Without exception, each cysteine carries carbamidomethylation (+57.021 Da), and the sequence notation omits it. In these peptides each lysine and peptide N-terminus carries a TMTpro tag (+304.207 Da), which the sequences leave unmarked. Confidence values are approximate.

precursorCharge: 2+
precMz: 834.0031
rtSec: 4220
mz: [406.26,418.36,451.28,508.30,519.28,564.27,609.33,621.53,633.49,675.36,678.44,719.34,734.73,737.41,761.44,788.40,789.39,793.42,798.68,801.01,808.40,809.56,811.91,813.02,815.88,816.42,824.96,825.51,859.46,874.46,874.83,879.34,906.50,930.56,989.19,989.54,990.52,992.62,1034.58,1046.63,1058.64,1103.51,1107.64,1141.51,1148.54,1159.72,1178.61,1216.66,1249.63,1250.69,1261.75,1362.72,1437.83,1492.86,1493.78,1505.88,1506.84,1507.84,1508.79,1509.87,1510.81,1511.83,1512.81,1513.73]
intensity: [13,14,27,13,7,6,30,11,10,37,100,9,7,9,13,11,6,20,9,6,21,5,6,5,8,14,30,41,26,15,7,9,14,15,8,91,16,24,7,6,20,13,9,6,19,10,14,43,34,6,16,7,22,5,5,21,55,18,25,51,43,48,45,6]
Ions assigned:
451.28 → y1 +K
508.30 → y2 +G
609.33 → y3 +T
737.41 → y4 +Q
808.40 → y5 +A
879.34 → y6 +A
992.62 → y7 +L
1107.64 → y8 +D
1178.61 → y9 +A
1249.63 → y10 +A
418.36 → b1 +I
675.36 → b4 +AAD
788.40 → b5 +L
859.46 → b6 +A
930.56 → b7 +A
1058.64 → b8 +Q
1159.72 → b9 +T
1216.66 → b10 +G
719.34 → y4-H2O
1141.51 → b9-H2O
824.96 → p-H2O(2+)
789.39 → b5 iso1
809.56 → y5 iso1
1250.69 → y10 iso1
Hits:
#1 IAADLAAQTGK, probability 99%
Formula: C61[13C]14H129N15[15N]4O22 | Calculated monoisotopic mass: 1665.9911 Da | Precursor mass error: +0.3 ppm | Share of listed intensity explained: 34% | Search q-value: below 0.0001 | Organism: Streptomyces formicae | Measured neutral mass: 1665.992 Da

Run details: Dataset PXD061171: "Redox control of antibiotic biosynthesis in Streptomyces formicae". Derived from Streptomyces formicae. Proteolysis: trypsin. MS2 spectra: CID, acquired on Orbitrap Eclipse. Fragment m/z values are accurate only to about 0.5.